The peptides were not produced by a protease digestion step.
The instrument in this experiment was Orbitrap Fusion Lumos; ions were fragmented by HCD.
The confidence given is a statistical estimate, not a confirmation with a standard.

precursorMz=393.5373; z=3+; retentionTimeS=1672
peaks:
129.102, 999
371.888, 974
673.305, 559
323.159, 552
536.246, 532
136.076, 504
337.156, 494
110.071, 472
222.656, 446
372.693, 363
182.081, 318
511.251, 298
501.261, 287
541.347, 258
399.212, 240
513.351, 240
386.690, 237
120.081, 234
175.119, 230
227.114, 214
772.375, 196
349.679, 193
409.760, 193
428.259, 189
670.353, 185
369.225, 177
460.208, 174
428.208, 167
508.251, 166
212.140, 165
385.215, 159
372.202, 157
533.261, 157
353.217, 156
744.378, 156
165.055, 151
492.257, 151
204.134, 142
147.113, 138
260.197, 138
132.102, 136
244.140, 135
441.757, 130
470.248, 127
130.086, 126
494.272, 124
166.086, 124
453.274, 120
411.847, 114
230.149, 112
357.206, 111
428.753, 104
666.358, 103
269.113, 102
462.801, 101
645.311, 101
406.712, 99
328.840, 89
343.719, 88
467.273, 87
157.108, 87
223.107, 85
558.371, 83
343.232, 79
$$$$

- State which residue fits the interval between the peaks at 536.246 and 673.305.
  Delta = 137.059; match: histidine (H) (residue mass 137.059).

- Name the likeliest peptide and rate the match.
  SRYEHVM(+15.99)KL
Assignment confidence: 99%

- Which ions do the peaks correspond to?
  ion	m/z
y1	132.102
y2	260.197
b2	244.140
b4	536.246
b5	673.305
b5^2+	337.156
b6	772.375
b6^2+	386.690
b7^2+	460.208
y3-CH4SO	343.232
b2-NH3	227.114
a4	508.251
a5	645.311
a6	744.378
imm H	110.071
imm Y	136.076

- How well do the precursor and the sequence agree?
  Computed m/z 393.5377, giving -1.1 ppm error.